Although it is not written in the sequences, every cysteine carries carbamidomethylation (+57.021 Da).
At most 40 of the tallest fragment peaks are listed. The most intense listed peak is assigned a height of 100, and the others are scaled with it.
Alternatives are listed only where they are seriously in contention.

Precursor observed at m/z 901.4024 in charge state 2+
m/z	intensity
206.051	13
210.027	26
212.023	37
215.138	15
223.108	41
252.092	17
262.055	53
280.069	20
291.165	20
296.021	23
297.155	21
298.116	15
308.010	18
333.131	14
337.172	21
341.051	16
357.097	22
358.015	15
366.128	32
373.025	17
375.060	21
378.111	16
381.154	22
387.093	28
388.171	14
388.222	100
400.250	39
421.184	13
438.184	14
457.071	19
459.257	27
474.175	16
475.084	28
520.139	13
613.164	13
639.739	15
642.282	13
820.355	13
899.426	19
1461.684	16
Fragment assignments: 291.165 -> y(3) +SGK, 388.222 -> y(4) +P, 459.257 -> y(5) +A, 366.128 -> b(3) +SYD, 223.108 -> a(2)
Best candidate: SYDSSSDSLSQWAPSGK
Reliability: very likely, 90%
Not ruled out: nothing close
Chemical formula: C76H112N20O31; Explained intensity: 24%; Source protein: Autophagy-related protein 39 (ATG39, Q06159); Neutral mass: 1800.790 Da; Residues whose order the peaks leave open: S1-D3, S4-W12, S15-K17

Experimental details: Sample from Saccharomyces cerevisiae. Peptides were generated by digestion with trypsin. Mass spectrometer: impact II. Peaks come from MaxQuant's processed lists, in which most multiply charged fragments are given as 1+.